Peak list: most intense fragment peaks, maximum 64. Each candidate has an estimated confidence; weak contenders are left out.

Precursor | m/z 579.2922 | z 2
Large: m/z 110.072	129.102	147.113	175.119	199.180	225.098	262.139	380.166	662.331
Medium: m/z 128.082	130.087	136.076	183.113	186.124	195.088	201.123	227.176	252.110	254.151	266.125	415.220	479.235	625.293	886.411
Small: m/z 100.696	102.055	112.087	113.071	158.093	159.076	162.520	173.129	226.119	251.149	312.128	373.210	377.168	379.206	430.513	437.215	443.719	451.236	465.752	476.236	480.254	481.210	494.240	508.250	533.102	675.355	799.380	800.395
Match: ASISHSVVDDK - almost certain, 99%
Modified residues: none | Chemical formula: C48H80N14O19 | Precursor error: -2.2 ppm | Intensity explained: 45% | Backbone bonds with an ion: 8 of 10 | Taxon: Neurospora crassa | Measured neutral mass: 1156.570 Da | Order not fixed by the main ion series: A1-S2, S6-V7
Matched peaks: 129.102 y1-H2O, 110.072 immonium H, 262.139 y2, 147.113 y1, 662.331 y6, 886.411 y8, 254.151 b3-H2O, 130.087 y1-NH3, 476.236 y4, 312.128 int. SHS, 799.380 y7, 443.719 y8++, 377.168 y3, 159.076 b2

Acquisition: Organism of origin: Neurospora crassa. Sample conditions: strain: FGSC 2489; genotype: wild type; medium: Vogel's salts, pre-grown on 2% sucrose; treatment: glucomannodextrins; dose: 2 mM; time: 2 minute. Proteolysis was carried out with trypsin. Mass spectrometer used: Q Exactive.